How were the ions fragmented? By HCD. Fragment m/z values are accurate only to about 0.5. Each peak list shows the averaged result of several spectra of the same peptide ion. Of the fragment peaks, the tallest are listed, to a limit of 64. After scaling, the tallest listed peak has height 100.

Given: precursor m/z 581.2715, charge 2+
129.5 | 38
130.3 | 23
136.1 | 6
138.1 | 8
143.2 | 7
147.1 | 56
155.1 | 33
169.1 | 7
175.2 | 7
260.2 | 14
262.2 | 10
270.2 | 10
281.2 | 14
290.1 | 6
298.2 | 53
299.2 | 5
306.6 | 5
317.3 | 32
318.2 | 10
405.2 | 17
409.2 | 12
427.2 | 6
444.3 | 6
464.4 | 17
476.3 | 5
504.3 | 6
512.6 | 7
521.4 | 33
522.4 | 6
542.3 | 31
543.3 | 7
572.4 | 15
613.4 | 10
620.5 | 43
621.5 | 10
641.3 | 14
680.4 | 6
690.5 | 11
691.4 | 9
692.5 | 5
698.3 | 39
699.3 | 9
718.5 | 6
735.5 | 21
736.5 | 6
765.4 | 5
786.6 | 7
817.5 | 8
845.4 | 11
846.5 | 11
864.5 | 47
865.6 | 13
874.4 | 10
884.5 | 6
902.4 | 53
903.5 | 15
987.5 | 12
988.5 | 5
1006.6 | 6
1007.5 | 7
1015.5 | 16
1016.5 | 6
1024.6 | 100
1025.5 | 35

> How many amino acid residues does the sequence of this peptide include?
10 amino acid residues.

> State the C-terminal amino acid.
K (lysine).

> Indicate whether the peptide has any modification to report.
Yes. Reportable: carbamidomethylation on C2.

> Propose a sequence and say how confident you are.
* HC[Carbamidomethyl]EDVGFGLK, very high, 99%

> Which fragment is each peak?
1024.6 y9, 147.1 y1, 298.2 b2, 902.4 b8, 864.5 y8, 620.5 y6, 698.3 b6, 1025.5 y9 13C, 521.4 y5, 317.3 y3, 542.3 b4, 130.3 y1-NH3, 735.5 y7, 464.4 y4, 1015.5 b9, 572.4 precursor-H2O++, 903.5 b8 13C, 260.2 y2, 641.3 b5, 281.2 b2-NH3, 865.6 y8 13C, 987.5 a9, 409.2 b3-H2O, 846.5 y8-H2O, 845.4 b7, 613.4 a5, 621.5 y6 13C, 270.2 a2, 874.4 a8, 699.3 b6 13C, 1007.5 y9-NH3, 543.3 b4 13C, 522.4 y5 13C, 718.5 y7-NH3, 884.5 b8-H2O, 1016.5 b9 13C, 1006.6 y9-H2O, 736.5 y7 13C, 427.2 b3, 680.4 b6-H2O

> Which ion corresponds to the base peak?
The signal at m/z 1024.6 is annotated y9: the last 9 residues (CEDVGFGLK), charge 1+.

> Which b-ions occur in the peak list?
b2, b3, b4, b5, b6, b7, b8 and b9.